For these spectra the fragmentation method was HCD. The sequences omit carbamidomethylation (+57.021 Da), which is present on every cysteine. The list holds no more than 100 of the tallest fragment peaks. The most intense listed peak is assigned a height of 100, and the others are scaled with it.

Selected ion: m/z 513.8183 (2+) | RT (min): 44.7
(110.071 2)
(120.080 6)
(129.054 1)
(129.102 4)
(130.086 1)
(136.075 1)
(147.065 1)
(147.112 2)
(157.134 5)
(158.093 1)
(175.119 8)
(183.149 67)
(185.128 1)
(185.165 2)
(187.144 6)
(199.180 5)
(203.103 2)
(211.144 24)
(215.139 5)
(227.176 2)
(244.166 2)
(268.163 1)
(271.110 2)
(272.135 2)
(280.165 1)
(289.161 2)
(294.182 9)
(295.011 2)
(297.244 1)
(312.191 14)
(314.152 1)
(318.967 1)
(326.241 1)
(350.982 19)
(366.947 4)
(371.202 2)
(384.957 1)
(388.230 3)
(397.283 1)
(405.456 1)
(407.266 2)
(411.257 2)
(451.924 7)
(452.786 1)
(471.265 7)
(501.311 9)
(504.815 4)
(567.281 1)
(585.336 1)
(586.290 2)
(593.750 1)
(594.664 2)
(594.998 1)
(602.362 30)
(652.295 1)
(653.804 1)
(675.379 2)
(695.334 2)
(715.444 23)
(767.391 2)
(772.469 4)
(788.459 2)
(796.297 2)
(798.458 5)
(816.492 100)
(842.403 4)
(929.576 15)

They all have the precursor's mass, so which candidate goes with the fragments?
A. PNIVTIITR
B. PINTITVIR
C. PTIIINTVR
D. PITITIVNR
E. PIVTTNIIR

D; PITITIVNR.

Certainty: 0.99
Peak labels:
158.093	y1-NH3
175.119	y1
183.149	a2
187.144	IT-CO internal
211.144	b2
215.139	IT internal
272.135	y2-NH3
289.161	y2
294.182	b3-H2O
312.191	b3
371.202	y3-NH3
388.230	y3
407.266	b4-H2O
501.311	y4
504.815	precursor-H2O 2+
585.336	y5-NH3
602.362	y5
715.444	y6
816.492	y7
929.576	y8